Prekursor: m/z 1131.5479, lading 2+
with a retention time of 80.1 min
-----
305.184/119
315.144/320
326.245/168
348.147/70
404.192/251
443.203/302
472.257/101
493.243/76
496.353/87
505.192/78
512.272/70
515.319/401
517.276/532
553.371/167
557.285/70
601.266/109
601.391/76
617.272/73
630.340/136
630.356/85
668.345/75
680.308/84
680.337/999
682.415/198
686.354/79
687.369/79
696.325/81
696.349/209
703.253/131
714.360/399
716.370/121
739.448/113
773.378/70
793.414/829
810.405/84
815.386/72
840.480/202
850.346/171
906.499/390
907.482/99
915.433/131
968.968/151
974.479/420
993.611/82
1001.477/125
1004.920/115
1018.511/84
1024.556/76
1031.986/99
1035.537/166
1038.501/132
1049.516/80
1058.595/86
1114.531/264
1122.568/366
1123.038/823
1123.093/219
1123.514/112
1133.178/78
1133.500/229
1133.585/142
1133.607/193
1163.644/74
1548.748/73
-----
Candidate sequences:
* WQQGTISNYDYLLYLNDR, probability 99%
Modified residues: none | Formula: C103H148N26O32 | Monoisotopic mass: 2261.0753 Da | Intensity explained: 49% | Cleavages seen: 11 of 17 | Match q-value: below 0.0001 | Neutral mass: 2261.081 Da | Order not fixed by the main ion series: G4-T5, S7-N8, Y9-Y11, N16-R18
Ions assigned: 315.14 [b2] | 404.19 [y3] | 443.20 [b3] | 517.28 [y4] | 601.27 [b5] | 680.34 [y5] | 696.35 [b6-H2O] | 714.36 [b6] | 793.41 [y6] | 906.50 [y7] | 915.43 [b8] | 974.48 [y16²⁺] | 1038.50 [y17²⁺] | 1123.04 [parent-NH3²⁺] | 1548.75 [y12]

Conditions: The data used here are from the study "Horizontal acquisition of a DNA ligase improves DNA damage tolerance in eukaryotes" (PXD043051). The analysed material came from Adineta vaga. Recorded for this sample: material: whole animal soluble protein extract. Digestion of the proteins employed trypsin. MS used: timsTOF Pro.